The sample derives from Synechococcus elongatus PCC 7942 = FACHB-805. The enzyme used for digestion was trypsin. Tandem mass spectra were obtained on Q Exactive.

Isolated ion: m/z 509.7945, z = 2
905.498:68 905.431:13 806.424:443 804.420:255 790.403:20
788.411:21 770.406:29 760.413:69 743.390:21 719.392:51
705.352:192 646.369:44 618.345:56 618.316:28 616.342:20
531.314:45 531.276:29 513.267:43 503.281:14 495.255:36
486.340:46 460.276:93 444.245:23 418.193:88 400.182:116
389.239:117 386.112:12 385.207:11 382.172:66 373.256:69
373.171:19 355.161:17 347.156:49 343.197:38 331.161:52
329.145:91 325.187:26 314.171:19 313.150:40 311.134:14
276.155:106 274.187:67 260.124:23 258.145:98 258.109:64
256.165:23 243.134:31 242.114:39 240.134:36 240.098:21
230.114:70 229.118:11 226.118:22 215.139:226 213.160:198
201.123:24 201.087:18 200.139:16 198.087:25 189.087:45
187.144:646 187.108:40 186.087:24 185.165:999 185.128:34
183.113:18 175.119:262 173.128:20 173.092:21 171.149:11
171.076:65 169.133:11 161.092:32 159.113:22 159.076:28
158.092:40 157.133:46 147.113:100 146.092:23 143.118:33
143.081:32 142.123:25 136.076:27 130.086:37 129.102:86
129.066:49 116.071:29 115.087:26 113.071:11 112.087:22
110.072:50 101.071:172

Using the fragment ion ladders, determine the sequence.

With a charge of 2+, the precursor at m/z 509.7945 amounts to 1017.574 Da as a neutral molecule.

Take water plus a proton (19.018) as the start and read the y series from the C-terminus:
y1 147.113: +128.095 = K
y2 276.155: +129.042 = E
y3 389.239: +113.084 = L/I
y4 460.276: +71.037 = A
y5 531.314: +71.038 = A
y6 618.345: +87.031 = S
y7 719.392: +101.047 = T
y8 806.424: +87.032 = S
y9 905.498: +99.074 = V
The gap from the last y ion to the whole peptide (MH+) is 113.08, which corresponds to L/I

Match: IVSTSAALEK, calculated mass 1017.571 Da. Telling L from I takes more than these masses.

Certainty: 99%
Matched peaks: 129.102 = y1-H2O | 130.086 = y1-NH3 | 147.113 = y1 | 185.165 = a2 | 213.160 = b2 | 230.114 = SAA internal | 242.114 = TSA-H2O internal | 256.165 = AAL internal | 258.145 = y2-H2O | 260.124 = TSA internal | 276.155 = y2 | 314.171 = ALE internal | 331.161 = TSAA internal | 343.197 = SAAL internal | 347.156 = STSA internal | 385.207 = AALE internal | 389.239 = y3 | 444.245 = y9-H2O^2 | 460.276 = y4 | 531.314 = y5 | 618.345 = y6 | 719.392 = y7 | 788.411 = y8-H2O | 806.424 = y8 | 905.498 = y9